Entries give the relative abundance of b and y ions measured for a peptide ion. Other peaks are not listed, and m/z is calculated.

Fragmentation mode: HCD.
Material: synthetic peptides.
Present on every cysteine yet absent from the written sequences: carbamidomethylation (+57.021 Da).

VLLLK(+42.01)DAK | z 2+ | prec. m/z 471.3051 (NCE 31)
147.113	3	y1
213.160	40	b2
218.150	12	y2
326.244	5	b3
333.177	12	y3
365.229	5	y6^2+
421.771	1	y7^2+
503.282	29	y4
616.366	45	y5
729.451	100	y6
842.535	21	y7

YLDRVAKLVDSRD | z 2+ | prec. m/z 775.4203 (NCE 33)
377.178	100	y3
579.833	25	y10^2+
708.902	20	b12^2+
1173.663	60	b10

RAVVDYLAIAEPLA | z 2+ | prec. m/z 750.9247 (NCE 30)
203.139	14	y2
300.192	100	y3
409.232	9	b7^2+
426.282	1	b4
429.234	4	y4
444.751	22	b8^2+
501.293	16	b9^2+
536.811	10	b10^2+
541.309	11	b5
704.373	5	b6
817.457	11	b7
888.494	40	b8
1001.578	21	b9
1072.615	16	b10
1201.658	87	b11

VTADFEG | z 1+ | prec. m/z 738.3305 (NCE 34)
201.123	54	b2
205.082	28	y2
272.160	12	b3
352.150	36	y3
387.187	100	b4
467.177	7	y4
534.256	40	b5
663.298	32	b6